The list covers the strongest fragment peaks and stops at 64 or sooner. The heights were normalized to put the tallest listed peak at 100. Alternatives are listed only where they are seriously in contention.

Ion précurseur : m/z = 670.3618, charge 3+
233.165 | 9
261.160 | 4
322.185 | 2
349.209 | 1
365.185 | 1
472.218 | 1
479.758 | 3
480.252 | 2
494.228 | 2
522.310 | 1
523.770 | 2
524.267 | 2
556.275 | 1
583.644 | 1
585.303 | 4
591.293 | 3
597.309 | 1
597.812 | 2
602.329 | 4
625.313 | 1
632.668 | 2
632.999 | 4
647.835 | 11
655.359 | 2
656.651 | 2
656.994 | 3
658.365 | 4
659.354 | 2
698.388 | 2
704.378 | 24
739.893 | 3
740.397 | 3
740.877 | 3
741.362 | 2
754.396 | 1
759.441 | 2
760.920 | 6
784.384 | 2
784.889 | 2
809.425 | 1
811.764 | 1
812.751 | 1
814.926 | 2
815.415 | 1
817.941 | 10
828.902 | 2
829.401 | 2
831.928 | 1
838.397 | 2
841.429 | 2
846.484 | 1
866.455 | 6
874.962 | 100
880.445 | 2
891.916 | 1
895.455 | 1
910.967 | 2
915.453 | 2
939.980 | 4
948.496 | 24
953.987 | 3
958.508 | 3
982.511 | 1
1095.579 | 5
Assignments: 838.40 y7+, 591.29 y10++, 647.84 y11++, 704.38 y12++, 760.92 y13++, 817.94 y14++, 874.96 y15++, 583.64 y15+++, 948.50 y16++, 632.67 y16+++, 261.16 b2+, 602.33 b5+, 809.43 y14-NH3++, 866.46 y15-NH3++, 939.98 y16-NH3++, 472.22 b4-NH3+, 585.30 b5-NH3+, 698.39 b6-NH3+, 233.17 a2+, 633.00 y16+++ iso1
Shortlist: {"IFNNLLLELTGFDSKER": "very strong"}
Theoretical neutral mass: 2008.0629 Da
Precursor error: +0.3 ppm
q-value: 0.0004
Observed mass: 2008.064 Da
Order taken from the database: E8-T10, G11-R17

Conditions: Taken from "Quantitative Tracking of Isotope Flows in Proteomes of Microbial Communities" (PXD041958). Experimental condition: organism: acid mine drainage microbial community; material: biofilm; time: time point 0; setting: laboratory bioreactor, 40 °C, aerobic. Digestion enzyme: trypsin. The fragmentation method was CID, and the measurements were made on LTQ Orbitrap Velos.